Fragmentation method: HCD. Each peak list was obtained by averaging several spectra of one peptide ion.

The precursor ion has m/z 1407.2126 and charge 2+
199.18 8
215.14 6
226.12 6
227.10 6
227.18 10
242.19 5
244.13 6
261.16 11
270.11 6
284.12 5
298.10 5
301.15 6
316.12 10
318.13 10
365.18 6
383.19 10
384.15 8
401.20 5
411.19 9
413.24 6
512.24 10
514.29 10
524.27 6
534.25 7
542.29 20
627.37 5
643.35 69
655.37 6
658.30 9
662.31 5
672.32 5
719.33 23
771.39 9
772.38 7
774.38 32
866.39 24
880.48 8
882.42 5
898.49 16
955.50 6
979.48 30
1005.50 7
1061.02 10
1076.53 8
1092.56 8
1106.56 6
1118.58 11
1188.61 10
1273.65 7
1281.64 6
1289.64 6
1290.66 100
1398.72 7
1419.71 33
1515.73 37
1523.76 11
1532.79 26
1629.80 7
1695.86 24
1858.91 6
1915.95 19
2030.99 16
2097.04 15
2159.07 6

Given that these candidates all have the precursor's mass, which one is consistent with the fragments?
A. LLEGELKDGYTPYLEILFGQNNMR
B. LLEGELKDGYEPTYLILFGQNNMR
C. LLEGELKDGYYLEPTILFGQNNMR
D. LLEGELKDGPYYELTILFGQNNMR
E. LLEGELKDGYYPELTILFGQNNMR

LLEGELKDGYYLEPTILFGQNNMR, listed as C.

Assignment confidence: very strong
Fragment matches: a2 199.18 | int TI 215.14 | int EP 227.10 | b2 227.18 | int LK 242.19 | int KD 244.13 | int LF 261.16 | int EGE-H2O 298.10 | int KDG 301.15 | int EGE 316.12 | int GYY 384.15 | b4 413.24 | a5 514.29 | b5-H2O 524.27 | y4 534.25 | b5 542.29 | a6 627.37 | b6 655.37 | y5 662.31 | y6 719.33 | y7 866.39 | b8-H2O 880.48 | b8 898.49 | b9 955.50 | y8 979.48 | y9 1092.56 | b10 1118.58 | b21-H2O^2 1188.61 | y11-NH3 1273.65 | b11 1281.64 | y11 1290.66 | precursor-NH3^2 1398.72 | y12 1419.71 | b13 1523.76 | y13 1532.79 | y14 1695.86 | y15 1858.91 | y16 1915.95 | y17 2030.99 | y18 2159.07